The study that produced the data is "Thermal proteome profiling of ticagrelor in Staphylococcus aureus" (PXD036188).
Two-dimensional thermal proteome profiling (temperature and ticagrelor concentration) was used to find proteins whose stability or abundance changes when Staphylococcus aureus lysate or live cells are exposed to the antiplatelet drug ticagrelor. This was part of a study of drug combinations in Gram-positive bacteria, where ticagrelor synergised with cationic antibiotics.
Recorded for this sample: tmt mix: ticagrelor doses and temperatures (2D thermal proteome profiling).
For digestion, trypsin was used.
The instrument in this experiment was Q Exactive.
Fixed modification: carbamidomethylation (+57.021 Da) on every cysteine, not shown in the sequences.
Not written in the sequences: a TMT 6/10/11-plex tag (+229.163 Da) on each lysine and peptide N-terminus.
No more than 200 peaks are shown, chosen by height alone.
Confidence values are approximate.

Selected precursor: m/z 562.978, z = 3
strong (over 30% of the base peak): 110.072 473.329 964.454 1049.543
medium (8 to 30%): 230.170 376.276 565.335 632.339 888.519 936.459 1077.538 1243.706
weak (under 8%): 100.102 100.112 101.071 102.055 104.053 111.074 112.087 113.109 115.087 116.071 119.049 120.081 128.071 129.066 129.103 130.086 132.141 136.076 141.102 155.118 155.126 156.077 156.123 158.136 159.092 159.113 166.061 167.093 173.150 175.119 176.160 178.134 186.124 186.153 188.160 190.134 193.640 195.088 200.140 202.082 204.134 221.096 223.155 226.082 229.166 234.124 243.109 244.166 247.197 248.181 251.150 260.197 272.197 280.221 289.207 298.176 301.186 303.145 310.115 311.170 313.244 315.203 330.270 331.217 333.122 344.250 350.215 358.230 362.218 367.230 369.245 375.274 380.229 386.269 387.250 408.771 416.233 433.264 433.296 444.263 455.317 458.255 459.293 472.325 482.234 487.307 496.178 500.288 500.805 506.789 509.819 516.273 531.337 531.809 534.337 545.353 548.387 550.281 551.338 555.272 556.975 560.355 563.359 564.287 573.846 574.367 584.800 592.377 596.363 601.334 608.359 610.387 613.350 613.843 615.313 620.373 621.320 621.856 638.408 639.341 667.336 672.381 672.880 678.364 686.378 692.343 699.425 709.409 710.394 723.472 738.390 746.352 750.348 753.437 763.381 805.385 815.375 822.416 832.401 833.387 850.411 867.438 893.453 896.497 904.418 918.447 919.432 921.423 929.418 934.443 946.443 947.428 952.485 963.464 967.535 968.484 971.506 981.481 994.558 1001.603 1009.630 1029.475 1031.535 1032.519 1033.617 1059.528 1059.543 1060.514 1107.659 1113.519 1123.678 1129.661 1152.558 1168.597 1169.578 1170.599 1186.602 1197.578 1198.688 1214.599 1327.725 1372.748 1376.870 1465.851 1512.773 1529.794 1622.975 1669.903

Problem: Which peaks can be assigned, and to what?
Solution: 376.276 y1, 473.329 y2, 610.387 y3, 723.472 y4, 386.269 b1, 193.640 b1++, 632.339 b3, 763.381 b4, 850.411 b5, 964.454 b6, 1077.538 b7, 1214.599 b8, 455.317 y2-H2O, 592.377 y3-H2O, 500.288 b2-NH3, 615.313 b3-NH3, 746.352 b4-NH3, 832.401 b5-H2O, 833.387 b5-NH3, 946.443 b6-H2O, 947.428 b6-NH3, 1059.528 b7-H2O, 1060.514 b7-NH3, 1197.578 b8-NH3, 822.416 a5, 936.459 a6, 1049.543 a7, 1186.602 a8, 556.975 p-H2O+++, 202.082 int(SN), 223.155 int(LH-CO), 251.150 int(LH), 333.122 int(MSN), 104.053 imm. M, 110.072 imm. H, 112.087 imm. R-NH3, 230.170 tag ion, 111.074 imm. H isotope

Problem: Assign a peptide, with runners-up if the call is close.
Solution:
- RMDMSNLHPK - 0.99

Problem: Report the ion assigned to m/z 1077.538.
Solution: m/z 1077.538 is identified as b7, representing the first 7 residues (RMDMSNL), charge 1+.

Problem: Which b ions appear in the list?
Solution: b1, b3, b4, b5, b6, b7 and b8.

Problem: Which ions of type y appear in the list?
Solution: y1, y2, y3 and y4.

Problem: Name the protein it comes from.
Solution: Glycerate kinase (BN1321_170076, A0A0U1MHE2), residues 168 to 177 (shared; other genes: 6).